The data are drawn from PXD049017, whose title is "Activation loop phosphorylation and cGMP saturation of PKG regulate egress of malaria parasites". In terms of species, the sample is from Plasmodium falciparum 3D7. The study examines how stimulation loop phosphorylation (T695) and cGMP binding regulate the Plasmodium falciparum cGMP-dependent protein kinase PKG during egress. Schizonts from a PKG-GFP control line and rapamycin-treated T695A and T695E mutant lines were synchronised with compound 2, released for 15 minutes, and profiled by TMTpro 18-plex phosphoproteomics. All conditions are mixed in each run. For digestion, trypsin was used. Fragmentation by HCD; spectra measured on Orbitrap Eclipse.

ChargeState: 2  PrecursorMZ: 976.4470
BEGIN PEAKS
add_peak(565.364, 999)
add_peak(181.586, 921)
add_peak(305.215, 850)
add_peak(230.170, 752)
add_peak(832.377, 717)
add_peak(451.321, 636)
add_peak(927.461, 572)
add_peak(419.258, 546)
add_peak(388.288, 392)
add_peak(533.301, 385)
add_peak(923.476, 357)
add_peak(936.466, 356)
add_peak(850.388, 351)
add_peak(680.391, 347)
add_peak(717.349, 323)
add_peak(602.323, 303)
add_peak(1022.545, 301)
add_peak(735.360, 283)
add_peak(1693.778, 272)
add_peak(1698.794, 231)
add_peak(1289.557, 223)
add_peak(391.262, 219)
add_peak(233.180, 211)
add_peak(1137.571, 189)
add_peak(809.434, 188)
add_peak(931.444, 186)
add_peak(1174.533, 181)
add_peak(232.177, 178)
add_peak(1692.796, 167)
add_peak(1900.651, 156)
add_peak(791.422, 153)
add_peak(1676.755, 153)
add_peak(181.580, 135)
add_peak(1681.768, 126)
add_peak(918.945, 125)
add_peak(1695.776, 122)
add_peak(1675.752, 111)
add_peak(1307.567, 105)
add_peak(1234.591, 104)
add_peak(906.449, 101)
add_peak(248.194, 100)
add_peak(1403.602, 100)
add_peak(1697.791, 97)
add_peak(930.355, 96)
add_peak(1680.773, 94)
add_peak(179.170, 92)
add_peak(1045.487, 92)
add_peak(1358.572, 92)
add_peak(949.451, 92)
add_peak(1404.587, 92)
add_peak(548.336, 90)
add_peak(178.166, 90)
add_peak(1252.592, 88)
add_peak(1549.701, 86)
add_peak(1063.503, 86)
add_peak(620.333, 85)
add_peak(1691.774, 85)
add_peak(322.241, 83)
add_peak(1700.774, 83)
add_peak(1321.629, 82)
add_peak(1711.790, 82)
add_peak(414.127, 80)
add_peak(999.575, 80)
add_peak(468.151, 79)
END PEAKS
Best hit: (tmtpro)-NNS(ph)DDVNEDNK(tmtpro)
How sure: 99%
Competing matches: n/a
Molecular formula: C63[13C]14H125N18[15N]4O34P | Error: -1.2 ppm | Backbone bonds with an ion: 10 of 10 | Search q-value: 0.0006 | Source protein: Kelch domain-containing protein, putative (PF3D7_1468100, Q8IKF6) | Location: 2537-2547 | Precursor neutral mass: 1950.879 Da
Fragment matches:
565.364 → y2
305.215 → intact tag
832.377 → b5-H3PO4
451.321 → y1
927.461 → precursor-H3PO4^2
419.258 → b1
533.301 → b2
923.476 → y5
680.391 → y3
717.349 → b4-H3PO4
602.323 → b3-H3PO4
1022.545 → y6
1289.557 → b9-H3PO4
391.262 → a1
1137.571 → y7
809.434 → y4
931.444 → b6-H3PO4
1174.533 → b8-H3PO4
791.422 → y4-H2O
1234.591 → y8-H2O
906.449 → y5-NH3
1403.602 → b10-H3PO4
930.355 → b5
1045.487 → b7-H3PO4
548.336 → y2-NH3
1252.592 → y8
1321.629 → y9-H3PO4